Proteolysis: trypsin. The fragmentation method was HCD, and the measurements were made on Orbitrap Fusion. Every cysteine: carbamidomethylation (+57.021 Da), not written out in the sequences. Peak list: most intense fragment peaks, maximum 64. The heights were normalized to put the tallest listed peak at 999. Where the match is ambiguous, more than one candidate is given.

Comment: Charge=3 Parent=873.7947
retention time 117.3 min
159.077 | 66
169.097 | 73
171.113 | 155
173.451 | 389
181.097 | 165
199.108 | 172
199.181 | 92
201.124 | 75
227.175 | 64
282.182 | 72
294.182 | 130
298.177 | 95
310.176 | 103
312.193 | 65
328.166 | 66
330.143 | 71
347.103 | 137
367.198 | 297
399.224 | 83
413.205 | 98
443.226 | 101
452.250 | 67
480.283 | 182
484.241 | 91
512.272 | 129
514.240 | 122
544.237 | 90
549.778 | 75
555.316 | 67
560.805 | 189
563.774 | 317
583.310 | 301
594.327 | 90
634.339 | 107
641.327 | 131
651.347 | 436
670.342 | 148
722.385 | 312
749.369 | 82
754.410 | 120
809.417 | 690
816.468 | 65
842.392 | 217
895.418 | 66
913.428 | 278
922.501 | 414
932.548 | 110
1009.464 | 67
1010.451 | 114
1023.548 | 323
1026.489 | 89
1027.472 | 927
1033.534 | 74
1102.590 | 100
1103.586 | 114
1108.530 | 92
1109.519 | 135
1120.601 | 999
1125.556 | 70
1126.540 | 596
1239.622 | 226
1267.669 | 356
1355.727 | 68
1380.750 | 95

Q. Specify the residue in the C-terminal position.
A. Lysine, K.

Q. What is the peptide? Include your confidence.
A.
* APLSDVSGN(+0.98)ANVLIFPTLSAGNIGYK [fairly high, 95%]

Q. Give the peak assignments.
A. 159.077 is internal SA, 169.097 is b2, 171.113 is internal IG, 181.097 is internal PT-H2O, 199.108 is internal PT, 199.181 is internal LI-CO, 201.124 is internal LS, 227.175 is internal LI, 282.182 is b3, 294.182 is internal PTL-H2O, 298.177 is internal PLS, 310.176 is y2, 312.193 is internal PTL, 330.143 is internal SAGN, 367.198 is y3, 399.224 is internal PTLS, 413.205 is internal PLSD, 480.283 is y4, 484.241 is b5, 512.272 is internal PLSDV, 555.316 is a6, 560.805 is y11++, 583.310 is b6, 594.327 is y5, 634.339 is y12++, 651.347 is y6, 670.342 is b7, 722.385 is y7, 809.417 is y8, 842.392 is b9, 895.418 is b10-H2O, 913.428 is b10, 922.501 is y9, 1009.464 is b11-H2O, 1010.451 is b11-NH3, 1023.548 is y10, 1027.472 is b11, 1102.590 is y11-H2O, 1103.586 is y11-H2O isotope, 1108.530 is b12-H2O, 1109.519 is b12-NH3, 1120.601 is y11, 1126.540 is b12, 1239.622 is b13, 1267.669 is y12, 1380.750 is y13